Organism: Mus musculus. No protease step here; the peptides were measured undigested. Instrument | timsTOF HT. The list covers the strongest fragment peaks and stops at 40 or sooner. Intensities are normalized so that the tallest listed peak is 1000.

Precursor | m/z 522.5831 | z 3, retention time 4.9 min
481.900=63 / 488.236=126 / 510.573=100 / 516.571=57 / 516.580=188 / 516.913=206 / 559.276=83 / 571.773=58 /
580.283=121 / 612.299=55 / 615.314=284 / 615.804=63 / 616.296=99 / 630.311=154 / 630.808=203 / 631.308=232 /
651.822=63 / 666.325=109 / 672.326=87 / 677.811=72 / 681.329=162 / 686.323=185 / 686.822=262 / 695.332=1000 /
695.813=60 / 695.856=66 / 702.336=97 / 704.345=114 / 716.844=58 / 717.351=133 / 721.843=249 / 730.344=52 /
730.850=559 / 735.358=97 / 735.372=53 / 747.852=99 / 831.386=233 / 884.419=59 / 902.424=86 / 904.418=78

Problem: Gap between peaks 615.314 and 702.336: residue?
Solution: Gap 87.022: serine (S), residue mass 87.032.

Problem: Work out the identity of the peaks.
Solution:
m/z 735.358: y(7)
m/z 704.345: y(13)^2
m/z 747.852: y(14)^2
m/z 615.314: b(6)
m/z 702.336: b(7)
m/z 831.386: b(8)
m/z 902.424: b(9)
m/z 580.283: b(11)^2
m/z 630.808: b(12)^2
m/z 695.332: b(13)^2
m/z 730.850: b(14)^2
m/z 717.351: y(7)-H2O
m/z 631.308: y(12)-H2O^2
m/z 695.813: y(13)-NH3^2
m/z 884.419: b(9)-H2O
m/z 571.773: b(11)-NH3^2
m/z 686.323: b(13)-H2O^2
m/z 686.822: b(13)-NH3^2
m/z 721.843: b(14)-H2O^2
m/z 516.580: p-H2O^3
m/z 516.913: p-NH3^3
m/z 488.236: int KETE

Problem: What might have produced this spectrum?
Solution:
- ASQKAESEAKETEAS	confident